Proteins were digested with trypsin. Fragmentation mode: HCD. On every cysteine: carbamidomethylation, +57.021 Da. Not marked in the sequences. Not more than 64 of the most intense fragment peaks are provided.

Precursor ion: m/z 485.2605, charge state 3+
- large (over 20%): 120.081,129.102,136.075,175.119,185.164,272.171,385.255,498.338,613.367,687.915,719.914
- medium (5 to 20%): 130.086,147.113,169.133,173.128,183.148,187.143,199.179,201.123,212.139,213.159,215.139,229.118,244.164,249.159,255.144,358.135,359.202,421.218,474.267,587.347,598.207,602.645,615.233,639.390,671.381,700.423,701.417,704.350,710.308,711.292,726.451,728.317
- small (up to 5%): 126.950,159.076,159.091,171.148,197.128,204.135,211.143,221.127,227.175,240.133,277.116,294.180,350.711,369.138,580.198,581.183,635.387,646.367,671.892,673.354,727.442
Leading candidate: NDQGEALLDILPR
Chance of being right: 99%
Other candidates: nothing close
Modifications: none
Chemical formula: C62H104N18O22
Mass error: +1.7 ppm
Matched intensity: 31%
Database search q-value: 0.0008
Observed mass: 1452.760 Da
Order not fixed by the main ion series: N1-Q3, G4-A6
Fragment matches:
175.119  y1
272.171  y2
385.255  y3
498.338  y4
613.367  y5
726.451  y6
358.135  b3
615.233  b6
728.317  b7
255.144  y2-NH3
598.207  b6-NH3
710.308  b7-H2O
711.292  b7-NH3